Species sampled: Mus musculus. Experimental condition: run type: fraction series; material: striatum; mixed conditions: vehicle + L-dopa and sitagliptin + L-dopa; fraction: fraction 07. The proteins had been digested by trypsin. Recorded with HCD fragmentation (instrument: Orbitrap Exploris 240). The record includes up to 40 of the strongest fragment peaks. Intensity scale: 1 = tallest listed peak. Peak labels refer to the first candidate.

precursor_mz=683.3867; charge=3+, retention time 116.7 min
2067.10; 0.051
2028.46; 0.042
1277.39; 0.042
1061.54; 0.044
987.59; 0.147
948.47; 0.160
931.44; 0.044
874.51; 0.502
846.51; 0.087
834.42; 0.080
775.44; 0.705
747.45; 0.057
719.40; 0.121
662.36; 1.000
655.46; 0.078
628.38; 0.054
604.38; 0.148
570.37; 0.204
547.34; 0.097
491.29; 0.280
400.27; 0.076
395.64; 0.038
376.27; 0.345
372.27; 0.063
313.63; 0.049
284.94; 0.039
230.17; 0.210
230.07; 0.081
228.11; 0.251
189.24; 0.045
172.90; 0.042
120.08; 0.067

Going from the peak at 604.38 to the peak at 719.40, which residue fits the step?
Taking the difference yields 115.02, in agreement with aspartate (D), residue mass 115.03.

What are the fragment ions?
y1: 376.27
y2: 491.29
y3: 604.38
y4: 719.40
y5: 834.42
y6: 948.47
y7: 1061.54
b2: 400.27
b3: 547.34
b4: 662.36
b5: 775.44
b6: 874.51
b7: 987.59
y6-NH3: 931.44
a2: 372.27
a5: 747.45
a6: 846.51
int(ND): 230.07
imm. F: 120.08
tag ion: 230.17

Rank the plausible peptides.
{"(+229.16)-GLFDLVIINDDLDK(+229.16)": 0.99}

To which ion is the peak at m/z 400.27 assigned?
m/z: 400.27 | Ion: b2 | Description: the first 2 residues (GL), charge 1+